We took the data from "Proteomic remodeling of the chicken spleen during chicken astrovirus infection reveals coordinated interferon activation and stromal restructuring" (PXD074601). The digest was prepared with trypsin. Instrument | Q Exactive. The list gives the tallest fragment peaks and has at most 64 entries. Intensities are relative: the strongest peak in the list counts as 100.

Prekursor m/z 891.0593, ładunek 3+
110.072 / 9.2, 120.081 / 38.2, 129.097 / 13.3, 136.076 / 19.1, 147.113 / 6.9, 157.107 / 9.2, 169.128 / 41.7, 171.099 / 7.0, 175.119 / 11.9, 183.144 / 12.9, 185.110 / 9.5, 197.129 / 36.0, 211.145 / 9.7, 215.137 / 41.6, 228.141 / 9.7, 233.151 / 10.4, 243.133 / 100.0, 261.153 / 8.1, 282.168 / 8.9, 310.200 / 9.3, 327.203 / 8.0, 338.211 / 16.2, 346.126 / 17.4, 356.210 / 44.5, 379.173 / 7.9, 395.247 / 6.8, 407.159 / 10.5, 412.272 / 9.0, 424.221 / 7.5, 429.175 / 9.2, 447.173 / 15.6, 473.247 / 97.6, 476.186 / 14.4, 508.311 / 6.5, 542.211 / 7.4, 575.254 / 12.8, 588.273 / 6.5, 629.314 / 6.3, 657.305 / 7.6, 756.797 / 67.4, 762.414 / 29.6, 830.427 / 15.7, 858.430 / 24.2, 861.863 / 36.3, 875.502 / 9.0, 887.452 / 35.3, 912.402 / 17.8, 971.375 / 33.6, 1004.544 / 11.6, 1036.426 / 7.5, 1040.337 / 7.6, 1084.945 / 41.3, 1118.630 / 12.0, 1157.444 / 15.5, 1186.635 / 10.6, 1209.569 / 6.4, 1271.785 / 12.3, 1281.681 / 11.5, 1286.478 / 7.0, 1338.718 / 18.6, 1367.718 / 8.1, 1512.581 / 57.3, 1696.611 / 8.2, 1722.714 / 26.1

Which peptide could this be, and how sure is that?
ELLFPVC[Methylthio]TPLPEEGEPC[Methylthio]HDPSNR
Probability correct: 99%

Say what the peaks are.
immonium H 110.072
immonium F 120.081
y1-H2O 157.107
y1 175.119
int PV 197.129
int PL 211.145
a2 215.137
b2 243.133
b3-H2O 338.211
int PVC[Methylthio] 346.126
int PVC[Methylthio]T 447.173
y4 473.247
int PEEGE 542.211
y5 588.273
int PVC[Methylthio]TPL 657.305
y13(2+) 756.797
y15(2+) 861.863
y8 971.375
y18(2+) 1036.426
y19(2+) 1084.945
y10 1157.444
y11 1286.478
y13 1512.581
y15 1722.714

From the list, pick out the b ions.
b2.

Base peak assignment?
That peak, m/z 243.133, is b2: the first 2 residues (EL), charge 1+.

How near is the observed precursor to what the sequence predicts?
Taking 891.0602 as the calculated m/z, the error equals -1.0 ppm.